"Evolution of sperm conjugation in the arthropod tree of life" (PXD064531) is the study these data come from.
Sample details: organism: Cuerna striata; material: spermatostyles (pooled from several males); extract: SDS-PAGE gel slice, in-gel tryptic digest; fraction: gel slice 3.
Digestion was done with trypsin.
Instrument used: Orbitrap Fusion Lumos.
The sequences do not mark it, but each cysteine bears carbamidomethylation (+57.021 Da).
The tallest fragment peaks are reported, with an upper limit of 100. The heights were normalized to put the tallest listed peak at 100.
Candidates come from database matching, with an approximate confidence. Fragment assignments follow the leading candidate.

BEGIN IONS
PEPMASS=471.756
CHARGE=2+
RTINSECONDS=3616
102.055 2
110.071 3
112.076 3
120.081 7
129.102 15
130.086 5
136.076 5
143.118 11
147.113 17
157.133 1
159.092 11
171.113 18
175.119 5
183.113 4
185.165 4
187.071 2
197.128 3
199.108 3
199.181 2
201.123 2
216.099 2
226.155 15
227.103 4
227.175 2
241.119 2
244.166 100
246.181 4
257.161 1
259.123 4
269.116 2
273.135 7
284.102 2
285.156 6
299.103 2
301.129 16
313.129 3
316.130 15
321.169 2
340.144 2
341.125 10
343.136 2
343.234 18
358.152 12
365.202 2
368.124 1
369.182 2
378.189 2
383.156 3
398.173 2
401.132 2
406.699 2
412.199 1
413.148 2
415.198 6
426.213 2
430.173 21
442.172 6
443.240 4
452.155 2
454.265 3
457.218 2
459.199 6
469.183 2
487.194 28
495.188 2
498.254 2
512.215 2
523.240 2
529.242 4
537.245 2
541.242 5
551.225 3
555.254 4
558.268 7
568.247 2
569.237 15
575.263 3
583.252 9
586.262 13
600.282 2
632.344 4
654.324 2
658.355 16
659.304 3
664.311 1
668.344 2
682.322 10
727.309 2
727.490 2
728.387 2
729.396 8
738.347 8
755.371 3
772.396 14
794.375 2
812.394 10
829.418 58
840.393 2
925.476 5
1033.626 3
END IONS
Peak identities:
y1: 147.113
y2: 244.166
y3: 343.234
y5: 658.355
y6: 772.396
y7: 829.418
b2: 171.113
b3: 285.156
b5: 600.282
y1-18: 129.102
y1-17: 130.086
y2-18: 226.155
y4-18: 454.265
y5-17^2: 321.169
y6-17: 755.371
y6-17^2: 378.189
y7-17: 812.394
y7-17^2: 406.699
b5-17: 583.252
b6-17: 682.322
a2: 143.118
a3: 257.161
internal VP: 197.128
internal NW-28: 273.135
internal NW: 301.129
internal WE: 316.130
internal GNW: 358.152
internal WEV: 415.198
internal NWE: 430.173
internal GNWE: 487.194
internal NWEV: 529.242
immonium E: 102.055
immonium W: 159.092
Top hit: LGNWEVPK
Estimated probability: 0.99
Modifications: none; Molecular formula: C44H67N11O12; Calculated monoisotopic mass: 941.4971 Da; Cleavages seen: 6 of 7; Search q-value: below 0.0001; Order not shown by the fragments: W4-E5